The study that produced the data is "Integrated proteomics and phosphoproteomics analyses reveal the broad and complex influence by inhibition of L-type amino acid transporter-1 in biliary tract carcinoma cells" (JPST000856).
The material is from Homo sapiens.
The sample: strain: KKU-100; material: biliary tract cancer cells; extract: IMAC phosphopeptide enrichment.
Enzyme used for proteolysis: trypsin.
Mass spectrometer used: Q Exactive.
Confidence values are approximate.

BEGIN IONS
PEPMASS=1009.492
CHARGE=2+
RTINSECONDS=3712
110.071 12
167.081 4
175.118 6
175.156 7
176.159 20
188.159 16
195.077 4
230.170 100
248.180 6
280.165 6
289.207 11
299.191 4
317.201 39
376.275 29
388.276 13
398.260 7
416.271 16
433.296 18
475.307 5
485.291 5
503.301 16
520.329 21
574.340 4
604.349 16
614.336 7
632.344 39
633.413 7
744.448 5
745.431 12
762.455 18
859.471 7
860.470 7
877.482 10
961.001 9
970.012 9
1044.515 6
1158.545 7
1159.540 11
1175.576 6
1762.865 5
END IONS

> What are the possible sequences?
[TMT6plex]-SVSEINS[Phospho]DDELSGK[TMT6plex]
Match confidence: 99%

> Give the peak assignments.
intact tag	230.170
a1	289.207
b1	317.201
y1	376.275
a2	388.276
b2-H2O	398.260
b2	416.271
y2	433.296
a3	475.307
b3-H2O	485.291
b3	503.301
y3	520.329
a4	604.349
b4-H2O	614.336
b4	632.344
y4	633.413
y5-H2O	744.448
b5	745.431
y5	762.455
b6	859.471
b6 13C	860.470
y6	877.482
b9-H3PO4	1158.545
y9-H3PO4	1175.576

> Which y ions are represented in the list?
y1, y2, y3, y4, y5 and y6.

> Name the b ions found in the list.
b1, b2, b3, b4, b5 and b6.